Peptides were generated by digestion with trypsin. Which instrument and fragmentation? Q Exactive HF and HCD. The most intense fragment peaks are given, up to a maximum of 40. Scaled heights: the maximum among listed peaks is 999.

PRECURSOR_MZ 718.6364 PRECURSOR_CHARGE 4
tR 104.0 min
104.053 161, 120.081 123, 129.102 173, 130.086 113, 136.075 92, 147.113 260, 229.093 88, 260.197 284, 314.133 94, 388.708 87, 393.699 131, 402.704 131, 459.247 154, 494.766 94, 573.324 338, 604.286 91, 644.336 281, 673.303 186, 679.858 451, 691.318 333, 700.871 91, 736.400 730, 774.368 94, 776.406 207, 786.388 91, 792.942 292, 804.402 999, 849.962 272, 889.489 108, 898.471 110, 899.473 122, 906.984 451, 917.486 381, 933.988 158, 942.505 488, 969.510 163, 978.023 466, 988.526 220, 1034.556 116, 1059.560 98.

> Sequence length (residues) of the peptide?
The peptide has 27 residues.

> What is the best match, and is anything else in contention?
TRNTMSLLAANNLLAGLRGEAMPSELK
Match confidence: high
Alternative assignments: -

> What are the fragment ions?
[(104.053, "Imm-M"), (129.102, "y1-H2O"), (130.086, "y1-NH3"), (147.113, "y1"), (229.093, "internal NN"), (260.197, "y2"), (314.133, "internal PSE"), (393.699, "b7-H2O²⁺"), (402.704, "b7²⁺"), (459.247, "b8²⁺"), (494.766, "b9²⁺"), (573.324, "y5"), (604.286, "b5"), (673.303, "b6-H2O"), (679.858, "y13²⁺"), (691.318, "b6"), (700.871, "b13²⁺"), (736.400, "y14²⁺"), (776.406, "a7"), (786.388, "b7-H2O"), (804.402, "b7"), (849.962, "y16²⁺"), (889.489, "a8"), (898.471, "y17-NH3²⁺"), (899.473, "b8-H2O"), (906.984, "y17²⁺"), (917.486, "b8"), (933.988, "y18-NH3²⁺"), (942.505, "y18²⁺"), (969.510, "y19-NH3²⁺"), (978.023, "y19²⁺"), (988.526, "b9"), (1034.556, "y20²⁺"), (1059.560, "b10")]

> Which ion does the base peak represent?
m/z 804.402 is identified as b7, representing the first 7 residues (TRNTMSL), charge 1+.

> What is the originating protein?
Glyoxylate reductase/hydroxypyruvate reductase (Grhpr, Q91Z53), residues 301 to 327.